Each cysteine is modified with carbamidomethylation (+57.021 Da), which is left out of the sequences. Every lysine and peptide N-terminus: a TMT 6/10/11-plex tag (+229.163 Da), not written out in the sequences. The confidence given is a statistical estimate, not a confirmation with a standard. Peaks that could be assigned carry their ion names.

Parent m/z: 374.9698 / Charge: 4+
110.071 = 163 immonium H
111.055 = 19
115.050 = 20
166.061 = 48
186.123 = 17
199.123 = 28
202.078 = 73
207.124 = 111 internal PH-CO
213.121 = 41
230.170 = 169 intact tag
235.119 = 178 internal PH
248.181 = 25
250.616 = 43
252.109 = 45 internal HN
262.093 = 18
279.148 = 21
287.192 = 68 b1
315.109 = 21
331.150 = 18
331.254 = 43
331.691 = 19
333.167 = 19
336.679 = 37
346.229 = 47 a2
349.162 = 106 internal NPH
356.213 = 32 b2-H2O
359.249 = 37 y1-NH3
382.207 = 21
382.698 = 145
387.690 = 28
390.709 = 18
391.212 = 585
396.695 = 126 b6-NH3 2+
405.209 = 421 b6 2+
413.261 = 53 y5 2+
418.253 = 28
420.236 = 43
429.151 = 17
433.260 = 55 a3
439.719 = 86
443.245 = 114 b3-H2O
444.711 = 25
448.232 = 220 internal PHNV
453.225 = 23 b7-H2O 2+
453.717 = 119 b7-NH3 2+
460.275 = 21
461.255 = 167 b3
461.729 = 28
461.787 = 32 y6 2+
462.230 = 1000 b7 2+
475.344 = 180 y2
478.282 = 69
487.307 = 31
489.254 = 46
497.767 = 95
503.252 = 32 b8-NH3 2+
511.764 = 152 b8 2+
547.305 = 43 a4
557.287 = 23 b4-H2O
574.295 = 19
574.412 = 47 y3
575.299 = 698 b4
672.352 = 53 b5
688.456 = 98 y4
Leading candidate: GSSNPHNVVK
Estimated confidence: 0.99
Alternative assignments: none
Modifications: only the fixed ones | Theoretical neutral mass: 1495.8513 Da | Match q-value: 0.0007 | Precursor neutral mass: 1495.850 Da

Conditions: Derived from Chryseobacterium sp. P567. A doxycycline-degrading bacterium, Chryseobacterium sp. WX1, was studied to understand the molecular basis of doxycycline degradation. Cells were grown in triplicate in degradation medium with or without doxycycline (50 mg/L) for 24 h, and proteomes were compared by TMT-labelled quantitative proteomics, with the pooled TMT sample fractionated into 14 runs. Experimental condition: strain: WX1; material: cells; time: 24 h; medium: doxycycline degradation medium. Proteolysis was carried out with trypsin. Instrument: Orbitrap Exploris 480, HCD.